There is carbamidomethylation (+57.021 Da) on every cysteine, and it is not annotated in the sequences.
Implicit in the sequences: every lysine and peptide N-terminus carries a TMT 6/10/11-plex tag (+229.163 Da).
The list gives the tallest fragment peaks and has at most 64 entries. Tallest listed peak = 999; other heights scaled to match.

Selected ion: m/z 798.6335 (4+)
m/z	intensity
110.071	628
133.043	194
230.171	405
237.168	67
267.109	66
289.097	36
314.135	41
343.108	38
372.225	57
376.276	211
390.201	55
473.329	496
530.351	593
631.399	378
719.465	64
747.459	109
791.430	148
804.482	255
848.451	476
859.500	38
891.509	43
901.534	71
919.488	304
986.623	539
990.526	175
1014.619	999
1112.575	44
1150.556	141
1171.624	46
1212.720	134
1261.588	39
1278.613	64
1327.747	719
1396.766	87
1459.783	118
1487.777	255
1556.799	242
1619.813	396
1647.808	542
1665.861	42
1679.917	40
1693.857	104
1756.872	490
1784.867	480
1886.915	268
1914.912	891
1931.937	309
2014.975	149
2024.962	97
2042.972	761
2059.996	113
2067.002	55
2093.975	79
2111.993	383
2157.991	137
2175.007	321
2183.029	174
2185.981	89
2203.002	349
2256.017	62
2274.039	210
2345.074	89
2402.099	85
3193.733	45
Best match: CKGPLPTDCCHEQCAAGCTGPK
Estimated confidence: 0.99
PTMs: only the fixed ones
Formula: C122[13C]12H218N35[15N]3O41S5
Precursor mass error: -0.3 ppm
Share of listed intensity explained: 64%
Cleavages seen: 20 of 21
Protein match: Receptor tyrosine-protein kinase erbB-2 (ERBB2, P04626)
Organism: Homo sapiens
Neutral mass: 3190.505 Da
Order not shown by the fragments: P6-T7
Peak labels:
110.071 → immonium H
133.043 → immonium C(cam)
230.171 → cleaved tag
237.168 → y2++
267.109 → internal-HE
289.097 → internal-QC
314.135 → internal-PTD
376.276 → y1
390.201 → b1
473.329 → y2
530.351 → y3
631.399 → y4
719.465 → a2
747.459 → b2
791.430 → y5
804.482 → b3
848.451 → y6
901.534 → b4
919.488 → y7
986.623 → a5
990.526 → y8
1014.619 → b5
1150.556 → y9
1212.720 → b7
1261.588 → y10-NH3
1278.613 → y10
1327.747 → b8
1459.783 → a9
1487.777 → b9
1619.813 → a10
1647.808 → b10
1756.872 → a11
1784.867 → b11
2256.017 → b15-NH3

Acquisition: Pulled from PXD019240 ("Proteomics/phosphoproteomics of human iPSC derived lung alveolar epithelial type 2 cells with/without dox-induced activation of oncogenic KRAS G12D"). Sample: Homo sapiens. Experimental condition: strain: iPSC line with NKX2-1 GFP and SFTPC tdTomato reporters; material: iPSC-derived alveolar epithelial type 2 cells; genotype: doxycycline-inducible KRAS G12D in AAVS1; extract: whole proteome; tmt mix: doxycycline vs vehicle. The protein sample was treated with trypsin for digestion. The instrument used was Q Exactive HF-X. Note that fragments of known charge are reported as if singly charged.